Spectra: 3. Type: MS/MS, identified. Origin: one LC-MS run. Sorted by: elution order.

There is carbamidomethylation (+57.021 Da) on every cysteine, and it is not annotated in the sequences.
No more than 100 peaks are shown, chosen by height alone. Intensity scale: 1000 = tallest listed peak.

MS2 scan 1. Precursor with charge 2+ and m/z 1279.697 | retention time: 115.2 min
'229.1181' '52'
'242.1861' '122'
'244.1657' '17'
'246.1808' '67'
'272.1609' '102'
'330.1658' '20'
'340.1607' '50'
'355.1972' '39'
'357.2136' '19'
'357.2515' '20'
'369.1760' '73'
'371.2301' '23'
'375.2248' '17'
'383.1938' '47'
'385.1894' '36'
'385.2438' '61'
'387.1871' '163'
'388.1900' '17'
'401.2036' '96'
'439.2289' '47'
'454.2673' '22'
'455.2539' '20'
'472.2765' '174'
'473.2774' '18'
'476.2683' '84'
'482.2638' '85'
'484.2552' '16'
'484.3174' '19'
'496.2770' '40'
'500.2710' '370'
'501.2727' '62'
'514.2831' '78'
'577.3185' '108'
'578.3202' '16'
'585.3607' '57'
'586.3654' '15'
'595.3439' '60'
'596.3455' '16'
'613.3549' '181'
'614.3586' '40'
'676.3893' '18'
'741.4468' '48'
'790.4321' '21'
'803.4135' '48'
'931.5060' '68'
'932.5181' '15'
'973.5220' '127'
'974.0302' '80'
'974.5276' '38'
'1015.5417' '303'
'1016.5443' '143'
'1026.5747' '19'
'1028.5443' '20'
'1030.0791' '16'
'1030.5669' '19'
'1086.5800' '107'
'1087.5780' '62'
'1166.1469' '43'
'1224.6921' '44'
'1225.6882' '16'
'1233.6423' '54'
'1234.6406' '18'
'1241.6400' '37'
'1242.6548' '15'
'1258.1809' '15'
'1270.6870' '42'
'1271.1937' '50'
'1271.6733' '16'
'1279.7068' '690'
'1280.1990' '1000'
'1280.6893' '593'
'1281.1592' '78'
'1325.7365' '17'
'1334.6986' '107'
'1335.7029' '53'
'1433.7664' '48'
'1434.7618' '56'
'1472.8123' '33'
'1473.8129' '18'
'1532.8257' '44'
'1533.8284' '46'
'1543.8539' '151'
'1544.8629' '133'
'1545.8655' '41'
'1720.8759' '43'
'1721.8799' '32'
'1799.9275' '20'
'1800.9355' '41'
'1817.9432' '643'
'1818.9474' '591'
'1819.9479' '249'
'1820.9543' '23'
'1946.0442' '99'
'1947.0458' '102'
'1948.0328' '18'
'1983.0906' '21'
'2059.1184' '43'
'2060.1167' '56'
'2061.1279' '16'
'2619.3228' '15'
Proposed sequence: VETGIIKPGMVVTFAPQNVTTEVK
Probability correct: 0.99
Chemical formula: C115H192N28O35S | Protein's organism: Caenorhabditis elegans | Order taken from the database: V1-E2, G9-M10, P16-Q17, V23-K24
Explained peaks:
1817.9432 y_17+
1818.9474 y_17+ isotope
500.2710 b_5+
1015.5417 y_9+
1819.9479 y_17+ 2nd isotope
613.3549 b_6+
472.2765 a_5+
387.1871 b_4+
1543.8539 b_15+
1016.5443 y_9+ isotope
1544.8629 b_15+ isotope
973.5220 y_18++
242.1861 internal IK
577.3185 y_5+
1086.5800 y_10+
1334.6986 y_12+
272.1609 internal TGI
1947.0458 y_18+ isotope
1946.0442 y_18+
401.2036 internal ETGI
482.2638 b_5-H2O+
476.2683 y_4+
974.0302 y_18++ isotope
369.1760 b_4-H2O+
246.1808 y_2+
1087.5780 y_10+ isotope
501.2727 b_5+ isotope
385.2438 internal TGII
595.3439 b_6-H2O+
585.3607 a_6+
1434.7618 y_13+ isotope
2060.1167 y_19+ isotope
1233.6423 y_11+
1335.7029 y_12+ isotope
229.1181 b_2+
340.1607 internal PQN
1271.1937 prec-H2O++ isotope
741.4468 b_7+
1433.7664 y_13+
439.2289 internal PQNV
1533.8284 y_14+ isotope
1224.6921 b_12+
1532.8257 y_14+
1720.8759 y_16+
2059.1184 y_19+
1270.6870 prec-H2O++
1545.8655 b_15+ 2nd isotope
1800.9355 y_17-NH3+
614.3586 b_6+ isotope
974.5276 y_18++ 2nd isotope
385.1894 internal PGMV
1472.8123 b_14+
1721.8799 y_16+ isotope
1820.9543 y_17+ 3rd isotope
790.4321 y_7+
1799.9275 y_17-H2O+
330.1658 b_3+
1026.5747 b_10+
357.2136 y_3-H2O+
473.2774 a_5+ isotope
1948.0328 y_18+ 2nd isotope
676.3893 y_6+
1234.6406 y_11+ isotope
1473.8129 b_14+ isotope
388.1900 b_4+ isotope
375.2248 y_3+
1325.7365 b_13+
2061.1279 y_19+ 2nd isotope
596.3455 b_6-H2O+ isotope
484.2552 internal PGMVV
578.3202 y_5+ isotope
1030.0791 y_19++
1225.6882 b_12+ isotope
586.3654 a_6+ isotope

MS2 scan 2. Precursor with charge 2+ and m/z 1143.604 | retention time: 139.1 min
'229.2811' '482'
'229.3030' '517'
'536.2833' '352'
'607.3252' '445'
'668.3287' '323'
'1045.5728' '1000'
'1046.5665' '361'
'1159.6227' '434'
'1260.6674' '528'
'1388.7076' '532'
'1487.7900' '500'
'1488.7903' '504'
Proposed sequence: VTLEDQIVQTNPVLEAFGNAK
Probability correct: 0.90
Chemical formula: C101H164N26O34 | Order taken from the database: V1-I7, P12-E15, F17-K21
Explained peaks:
1045.5728 y_10+
1388.7076 y_13+
1260.6674 y_12+
1488.7903 y_14+ isotope
1487.7900 y_14+
607.3252 y_6+
1159.6227 y_11+
536.2833 y_5+
668.3287 b_6-H2O+

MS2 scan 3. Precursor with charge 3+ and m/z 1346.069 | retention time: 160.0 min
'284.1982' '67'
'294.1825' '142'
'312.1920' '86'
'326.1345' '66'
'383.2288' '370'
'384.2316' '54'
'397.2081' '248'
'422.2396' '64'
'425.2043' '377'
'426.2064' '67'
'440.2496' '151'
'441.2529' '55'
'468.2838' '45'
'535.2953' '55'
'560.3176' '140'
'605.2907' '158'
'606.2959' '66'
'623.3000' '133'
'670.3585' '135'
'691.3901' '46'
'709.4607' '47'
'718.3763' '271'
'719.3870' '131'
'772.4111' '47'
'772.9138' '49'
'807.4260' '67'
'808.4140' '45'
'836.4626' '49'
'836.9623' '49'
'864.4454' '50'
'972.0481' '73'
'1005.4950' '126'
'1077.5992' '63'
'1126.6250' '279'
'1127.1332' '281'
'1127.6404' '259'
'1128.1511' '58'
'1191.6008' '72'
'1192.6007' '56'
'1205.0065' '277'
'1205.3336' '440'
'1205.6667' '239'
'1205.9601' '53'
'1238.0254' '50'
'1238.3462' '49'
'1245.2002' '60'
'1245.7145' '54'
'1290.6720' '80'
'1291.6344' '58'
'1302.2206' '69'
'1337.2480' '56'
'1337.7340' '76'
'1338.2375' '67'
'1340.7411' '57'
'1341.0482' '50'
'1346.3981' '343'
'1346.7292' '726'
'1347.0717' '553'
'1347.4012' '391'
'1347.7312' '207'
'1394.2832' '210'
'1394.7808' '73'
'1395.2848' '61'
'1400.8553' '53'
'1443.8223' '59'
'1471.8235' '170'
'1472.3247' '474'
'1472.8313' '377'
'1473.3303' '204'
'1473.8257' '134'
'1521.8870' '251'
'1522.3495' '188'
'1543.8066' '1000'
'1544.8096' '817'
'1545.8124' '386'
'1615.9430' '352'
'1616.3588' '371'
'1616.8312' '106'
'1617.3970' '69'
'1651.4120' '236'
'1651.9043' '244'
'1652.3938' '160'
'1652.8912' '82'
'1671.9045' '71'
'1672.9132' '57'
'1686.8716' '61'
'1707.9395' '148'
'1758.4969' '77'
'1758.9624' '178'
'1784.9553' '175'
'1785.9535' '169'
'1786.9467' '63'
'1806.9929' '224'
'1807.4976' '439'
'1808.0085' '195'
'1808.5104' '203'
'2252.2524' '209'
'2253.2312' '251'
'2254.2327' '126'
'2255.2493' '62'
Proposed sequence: [Gln->pyro-Glu]-QVDVPTLAGMVGVLANHVPTIGVLKPGVVSVTTNEGTVQR
Probability correct: 0.90
Chemical formula: C178H299N49O55S | Protein's organism: Caenorhabditis elegans | Order taken from the database: Q1-D3, P5-T6, L7-A8, M10-V11, G12-L14, A15-V18, P19-V23, P26-V28, S30-V31, N34-E35, G36-R40
Explained peaks:
1543.8066 y_15+
1544.8096 y_15+ isotope
1472.3247 y_29++ isotope
1545.8124 y_15+ 2nd isotope
425.2043 b_4+
1472.8313 y_29++ 2nd isotope
383.2288 internal PTLA
1127.1332 b_23++ isotope
1126.6250 b_23++
718.3763 b_7-H2O+
1127.6404 b_23++ 2nd isotope
397.2081 a_4+
2252.2524 b_23+
1473.3303 y_29++ 3rd isotope
1758.9624 b_36-NH3++
1784.9553 b_18+
1471.8235 y_29++
1785.9535 b_18+ isotope
605.2907 b_6-H2O+
440.2496 internal PTLAG
294.1825 internal PTL-H2O
560.3176 y_5+
623.3000 b_6+
1005.4950 y_9+
312.1920 internal PTL
1290.6720 y_12+
1191.6008 y_11+
1671.9045 y_16+
1617.3970 b_33++
426.2064 b_4+ isotope
284.1982 internal VLA
807.4260 b_8+
326.1345 b_3+
606.2959 b_6-H2O+ isotope
1786.9467 b_18+ 2nd isotope
1128.1511 b_23++ 3rd isotope
1672.9132 y_16+ isotope
1337.2480 y_26++
1192.6007 y_11+ isotope
441.2529 internal PTLAG isotope
384.2316 internal PTLA isotope
864.4454 b_9+
772.9138 y_15++ isotope
836.4626 y_16++
836.9623 y_16++ isotope
772.4111 y_15++
468.2838 internal PTIGV

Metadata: Derived from Caenorhabditis elegans. Experimental condition: material: whole animals, neuronal proteins labelled by TurboID; genotype: pkc-1(nj3) loss of function; pan-neuronal TurboID; time: young adult; extract: streptavidin-enriched proteins, total peptides. Protein cleavage by trypsin. Spectra were acquired by HCD fragmentation; the instrument was Q Exactive HF.